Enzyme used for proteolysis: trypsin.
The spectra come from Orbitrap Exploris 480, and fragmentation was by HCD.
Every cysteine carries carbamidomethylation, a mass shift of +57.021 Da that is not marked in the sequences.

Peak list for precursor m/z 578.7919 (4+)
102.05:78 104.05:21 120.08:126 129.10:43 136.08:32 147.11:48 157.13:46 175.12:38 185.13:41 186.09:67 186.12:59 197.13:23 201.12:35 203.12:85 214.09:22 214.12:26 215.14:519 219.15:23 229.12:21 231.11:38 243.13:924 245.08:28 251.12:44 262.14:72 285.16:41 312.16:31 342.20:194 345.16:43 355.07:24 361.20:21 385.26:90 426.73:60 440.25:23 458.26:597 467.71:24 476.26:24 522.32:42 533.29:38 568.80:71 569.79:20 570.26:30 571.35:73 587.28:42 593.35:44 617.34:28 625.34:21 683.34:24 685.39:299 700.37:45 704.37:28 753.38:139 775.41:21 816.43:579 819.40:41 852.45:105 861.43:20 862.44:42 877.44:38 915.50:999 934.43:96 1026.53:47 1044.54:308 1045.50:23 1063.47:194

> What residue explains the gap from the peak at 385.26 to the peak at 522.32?
The gap is 137.06, which matches histidine (H), residue mass 137.06.

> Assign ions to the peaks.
{"y1 +R": 175.12, "y3 +PL": 385.26, "y4 +H": 522.32, "y5 +A": 593.35, "y6 +C": 753.38, "y7 +V": 852.45, "y7^2+": 426.73, "y8^2+ +V": 476.26, "y9^2+ +N": 533.29, "y10^2+ +A": 568.80, "y11^2+ +L": 625.34, "b5": 617.34, "b6 +S": 704.37, "b7 +D": 819.40, "b8 +D": 934.43, "b8^2+": 467.71, "b9 +E": 1063.47, "a2": 219.15, "immonium E": 102.05, "immonium F": 120.08}

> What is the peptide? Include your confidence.
1) FVRDVSDDELANVVCAHPLR: 99%
Further peaks fit a co-eluting peptide: IEVMNIPVDK (2+), giving y1 147.11, b2 243.13, y2 262.14, b3 342.20, y4 458.26, y5 571.35, b5 587.28, y6 685.39, b6 700.37, y7 816.43, y8 915.50, y9 1044.54